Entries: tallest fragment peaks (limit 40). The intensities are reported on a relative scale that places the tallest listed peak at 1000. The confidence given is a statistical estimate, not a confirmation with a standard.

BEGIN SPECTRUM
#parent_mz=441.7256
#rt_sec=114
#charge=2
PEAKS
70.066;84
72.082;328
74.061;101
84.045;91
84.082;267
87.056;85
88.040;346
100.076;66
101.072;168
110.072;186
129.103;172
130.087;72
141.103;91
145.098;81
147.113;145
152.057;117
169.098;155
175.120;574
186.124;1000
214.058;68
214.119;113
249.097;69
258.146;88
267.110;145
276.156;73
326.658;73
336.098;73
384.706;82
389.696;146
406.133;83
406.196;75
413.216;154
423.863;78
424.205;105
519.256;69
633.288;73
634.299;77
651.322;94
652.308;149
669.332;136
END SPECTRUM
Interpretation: NVQQHEK (prob. 0.98)
Modifications: none; Elemental formula: C36H59N13O13; Monoisotopic mass: 881.4355 Da; Precursor error: +1.3 ppm; Matched intensity: 60%; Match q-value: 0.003; Residues whose order the peaks leave open: none
What each peak is: 186.124: a(2); 72.082: imm. V; 84.082: imm. K-NH3; 110.072: imm. H; 129.103: y(1)-H2O; 101.072: imm. Q; 413.216: y(3); 652.308: y(5)-NH3; 267.110: internal HE; 147.113: y(1); 669.332: y(5); 214.119: b(2); 651.322: y(5)-H2O; 84.045: imm. E-H2O; 258.146: y(2)-H2O; 87.056: a(1); 384.706: y(6)²⁺; 326.658: y(5)-NH3²⁺; 276.156: y(2); 130.087: y(1)-NH3; 249.097: internal HE-H2O

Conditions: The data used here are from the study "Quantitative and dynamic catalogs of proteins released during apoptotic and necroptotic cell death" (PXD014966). The biological source of the sample is Homo sapiens. Sample conditions: time: 3 h; method: label-free. Proteolytic enzyme: trypsin. Fragmentation by HCD.